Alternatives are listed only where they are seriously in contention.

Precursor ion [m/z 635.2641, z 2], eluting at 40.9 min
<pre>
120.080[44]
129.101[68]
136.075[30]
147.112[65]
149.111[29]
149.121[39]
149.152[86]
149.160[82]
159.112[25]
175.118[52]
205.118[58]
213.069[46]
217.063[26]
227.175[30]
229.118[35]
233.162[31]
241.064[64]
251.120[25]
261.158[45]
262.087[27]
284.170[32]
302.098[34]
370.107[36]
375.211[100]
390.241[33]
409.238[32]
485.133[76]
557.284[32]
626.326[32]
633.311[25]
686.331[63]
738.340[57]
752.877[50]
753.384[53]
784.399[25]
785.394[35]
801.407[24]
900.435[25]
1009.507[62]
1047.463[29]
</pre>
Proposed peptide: C(+39.99)PEDVELC(+57.02)HK 75% / anything else 25%
Peak assignments:
129.10	y1-H2O+
147.11	y1+
213.07	a2+
241.06	b2+
284.17	y2+
370.11	b3+
485.13	b4+
557.28	y4+
686.33	y5+
785.39	y6+
900.44	y7+

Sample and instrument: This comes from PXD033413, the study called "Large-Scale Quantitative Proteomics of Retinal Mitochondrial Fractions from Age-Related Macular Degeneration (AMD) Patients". The sample was taken from Homo sapiens. Conditions of this sample: material: retinal pigment epithelium, organelle-enriched fraction; clinical group: no AMD (Minnesota Grading System stage 1). Peptides were produced with trypsin as the protease. Data were collected on Orbitrap Fusion Lumos.